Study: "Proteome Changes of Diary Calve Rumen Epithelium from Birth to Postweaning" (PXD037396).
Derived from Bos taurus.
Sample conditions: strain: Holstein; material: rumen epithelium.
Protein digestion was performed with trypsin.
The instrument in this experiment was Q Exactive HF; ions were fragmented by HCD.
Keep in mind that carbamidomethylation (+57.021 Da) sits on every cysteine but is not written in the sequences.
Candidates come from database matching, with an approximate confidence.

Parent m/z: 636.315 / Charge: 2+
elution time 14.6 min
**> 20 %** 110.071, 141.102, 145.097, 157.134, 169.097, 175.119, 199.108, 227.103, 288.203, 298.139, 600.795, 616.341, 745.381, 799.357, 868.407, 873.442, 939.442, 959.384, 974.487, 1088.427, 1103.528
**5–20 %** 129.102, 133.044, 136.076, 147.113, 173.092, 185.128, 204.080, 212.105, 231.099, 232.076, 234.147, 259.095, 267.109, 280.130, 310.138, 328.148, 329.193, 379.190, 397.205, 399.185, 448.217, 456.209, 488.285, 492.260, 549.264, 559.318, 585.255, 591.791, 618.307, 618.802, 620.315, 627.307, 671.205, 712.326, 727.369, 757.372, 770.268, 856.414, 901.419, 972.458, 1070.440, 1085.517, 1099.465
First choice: APETQEGAAELR
Probability: 99%
Elemental formula: C52H86N16O21 | Theoretical neutral mass: 1270.6153 Da | Share of listed intensity explained: 56% | Source protein: V-set and immunoglobulin domain containing 10 like (VSIG10L, F1MKV3) | Position in protein: 346-357 | Precursor neutral mass: 1270.615 Da | Residues the ladder does not order: A9-E10
Peaks accounted for: 175.12 y1 | 288.20 y2 | 488.29 y4 | 559.32 y5 | 616.34 y6 | 745.38 y7 | 873.44 y8 | 974.49 y9 | 1103.53 y10 | 600.80 y11^2+ | 169.10 b2 | 298.14 b3 | 399.19 b4 | 727.37 y7-18 | 856.41 y8-17 | 1085.52 y10-18 | 591.79 y11-18^2+ | 280.13 b3-18 | 141.10 a2 | 627.31 precursor-18^2+ | 199.11 internal PE-28 | 227.10 internal PE | 231.10 internal ET | 310.14 internal PET-18 | 328.15 internal PET | 456.21 internal PETQ